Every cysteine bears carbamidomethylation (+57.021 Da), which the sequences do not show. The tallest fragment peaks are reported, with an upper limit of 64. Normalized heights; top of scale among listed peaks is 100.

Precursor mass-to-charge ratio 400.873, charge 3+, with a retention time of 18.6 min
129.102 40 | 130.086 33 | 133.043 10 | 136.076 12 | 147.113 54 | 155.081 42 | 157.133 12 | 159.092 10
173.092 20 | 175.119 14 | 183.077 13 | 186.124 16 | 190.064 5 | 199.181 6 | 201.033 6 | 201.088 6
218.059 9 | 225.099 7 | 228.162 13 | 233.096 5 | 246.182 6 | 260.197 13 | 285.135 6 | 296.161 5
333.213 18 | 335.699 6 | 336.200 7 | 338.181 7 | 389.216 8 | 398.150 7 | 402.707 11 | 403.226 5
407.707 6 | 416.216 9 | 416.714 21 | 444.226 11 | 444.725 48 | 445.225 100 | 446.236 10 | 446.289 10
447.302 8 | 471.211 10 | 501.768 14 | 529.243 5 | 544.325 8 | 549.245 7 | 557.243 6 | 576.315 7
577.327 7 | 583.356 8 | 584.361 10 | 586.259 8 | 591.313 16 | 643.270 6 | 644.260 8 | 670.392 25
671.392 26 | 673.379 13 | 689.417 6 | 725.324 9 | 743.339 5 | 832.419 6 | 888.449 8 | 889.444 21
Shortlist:
1. EALGCSHLSVK | 99%
Elemental formula: C50H85N15O17S; Monoisotopic mass: 1199.5969 Da; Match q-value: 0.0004
Labelled peaks:
147.11	y1
129.10	y1-H2O
130.09	y1-NH3
670.39	y6
173.09	a2
333.21	y3
183.08	b2-H2O
444.23	y8++
133.04	C(cam) immonium
583.36	y5
338.18	int. SHL
335.70	y6++
246.18	y2
201.09	b2
296.16	b3-H2O

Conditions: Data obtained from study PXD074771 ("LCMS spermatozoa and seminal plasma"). Organism of origin: Equus caballus. Paired proteomic comparison of seminal plasma and spermatozoa fractions obtained from the same ejaculates of adult stallions. The aim is to compare abundance-based functional specialization between the two semen compartments. Conditions of this sample: material: seminal plasma. The proteins had been digested by trypsin. The mass spectrometer used was Q Exactive HF, with HCD as the fragmentation method.